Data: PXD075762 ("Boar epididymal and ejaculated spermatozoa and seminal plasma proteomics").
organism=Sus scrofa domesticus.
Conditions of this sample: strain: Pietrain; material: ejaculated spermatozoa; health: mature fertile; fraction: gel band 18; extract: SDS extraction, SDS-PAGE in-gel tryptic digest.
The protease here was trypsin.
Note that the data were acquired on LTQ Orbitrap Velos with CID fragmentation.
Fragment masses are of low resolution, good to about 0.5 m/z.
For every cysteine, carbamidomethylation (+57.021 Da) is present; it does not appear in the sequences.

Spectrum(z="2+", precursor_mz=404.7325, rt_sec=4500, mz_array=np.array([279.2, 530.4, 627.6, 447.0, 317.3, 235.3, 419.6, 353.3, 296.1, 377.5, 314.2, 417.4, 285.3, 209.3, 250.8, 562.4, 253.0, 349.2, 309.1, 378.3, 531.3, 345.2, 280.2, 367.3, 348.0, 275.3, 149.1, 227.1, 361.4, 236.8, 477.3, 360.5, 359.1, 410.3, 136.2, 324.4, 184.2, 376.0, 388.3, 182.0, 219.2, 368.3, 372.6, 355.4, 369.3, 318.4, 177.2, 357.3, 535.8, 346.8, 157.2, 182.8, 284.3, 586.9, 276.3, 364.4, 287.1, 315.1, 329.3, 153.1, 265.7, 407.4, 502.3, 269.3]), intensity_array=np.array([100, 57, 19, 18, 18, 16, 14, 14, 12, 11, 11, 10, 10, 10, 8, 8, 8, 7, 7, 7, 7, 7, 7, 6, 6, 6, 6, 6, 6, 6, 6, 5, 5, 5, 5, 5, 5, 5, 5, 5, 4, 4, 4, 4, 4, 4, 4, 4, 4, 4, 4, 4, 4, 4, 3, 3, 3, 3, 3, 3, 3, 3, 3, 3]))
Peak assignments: {"279.2": "y2", "562.4": "y5", "417.4": "b4", "530.4": "b5", "627.6": "b6", "219.2": "a2", "136.2": "imm Y", "531.3": "b5 13C"}
Best candidate: VFVAIPY (strong)
Theoretical neutral mass: 807.4531 Da; Error: -3.2 ppm; Bonds covered: 4 of 6; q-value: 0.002; Cleavage: one end was not made by the enzyme; Residues the ladder does not order: V1-F2, V3-A4